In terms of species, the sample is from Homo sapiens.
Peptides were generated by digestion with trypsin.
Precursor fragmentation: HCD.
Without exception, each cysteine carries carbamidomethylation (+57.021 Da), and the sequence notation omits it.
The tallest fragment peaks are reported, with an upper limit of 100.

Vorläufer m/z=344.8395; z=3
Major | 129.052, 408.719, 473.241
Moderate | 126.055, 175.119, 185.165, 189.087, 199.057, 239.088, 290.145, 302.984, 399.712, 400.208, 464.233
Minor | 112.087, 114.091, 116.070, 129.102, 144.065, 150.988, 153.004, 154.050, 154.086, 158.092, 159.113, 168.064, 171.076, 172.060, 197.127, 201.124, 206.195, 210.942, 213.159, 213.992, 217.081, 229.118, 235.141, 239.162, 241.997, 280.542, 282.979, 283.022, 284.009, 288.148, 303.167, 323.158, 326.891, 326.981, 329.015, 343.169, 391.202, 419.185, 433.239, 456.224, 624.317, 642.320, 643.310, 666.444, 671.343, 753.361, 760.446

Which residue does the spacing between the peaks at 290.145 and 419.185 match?
The difference is 129.040, which corresponds to glutamate (E), residue mass 129.043.

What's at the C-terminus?
Residue: arginine (R).

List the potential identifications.
SEQLREDR
Conf.: high, 99%
Not ruled out: none

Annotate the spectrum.
175.119 y1; 290.145 y2; 419.185 y3; 288.148 y4^2; 408.719 y6^2; 473.241 y7^2; 217.081 b2; 158.092 y1-NH3; 671.343 y5-NH3; 399.712 y6-H2O^2; 400.208 y6-NH3^2; 464.233 y7-H2O^2; 189.087 a2; 112.087 R-NH3 immonium

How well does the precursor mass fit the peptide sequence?
Theoretical m/z 344.8405; mass error -2.8 ppm.

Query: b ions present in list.
b2.

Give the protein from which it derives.
Polypeptide N-acetylgalactosaminyltransferase 16 (GALNT16, Q8N428), residues 47 to 54.